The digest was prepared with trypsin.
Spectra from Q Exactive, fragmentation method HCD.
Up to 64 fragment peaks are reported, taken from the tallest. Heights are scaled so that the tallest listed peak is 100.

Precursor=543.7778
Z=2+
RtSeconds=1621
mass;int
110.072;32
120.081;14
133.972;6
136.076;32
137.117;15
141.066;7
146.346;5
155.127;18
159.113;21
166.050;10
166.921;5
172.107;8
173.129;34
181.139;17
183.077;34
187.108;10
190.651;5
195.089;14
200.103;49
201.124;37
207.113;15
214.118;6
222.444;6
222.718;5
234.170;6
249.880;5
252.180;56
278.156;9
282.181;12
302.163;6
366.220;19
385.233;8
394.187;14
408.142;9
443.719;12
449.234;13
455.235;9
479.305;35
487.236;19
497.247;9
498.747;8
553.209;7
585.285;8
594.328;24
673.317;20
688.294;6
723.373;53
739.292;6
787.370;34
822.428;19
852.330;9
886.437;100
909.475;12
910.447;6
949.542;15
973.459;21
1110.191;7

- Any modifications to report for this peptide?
  Yes: oxidation on M8 and a heavy SILAC label on K9.

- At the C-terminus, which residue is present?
  Residue: lysine (K).

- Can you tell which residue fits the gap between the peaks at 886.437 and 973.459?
  Gap: 87.022 | Match: serine (S) | Residue mass: 87.032

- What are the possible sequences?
  LSVNSHFM[+15.9949]K[+8.0142] (99%)

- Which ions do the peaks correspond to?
  y1 = 155.13; y2 = 302.16; y3 = 449.23; y5 = 673.32; y6 = 787.37; y6++ = 394.19; y7 = 886.44; y7++ = 443.72; y8 = 973.46; y8++ = 487.24; b2 = 201.12; y1-H2O = 137.12; y3-CH4SO = 385.23; y6-CH4SO = 723.37; y8-CH4SO = 909.48; y8-CH4SO++ = 455.24; b3-H2O = 282.18; a2 = 173.13; Imm-H = 110.07; Imm-F = 120.08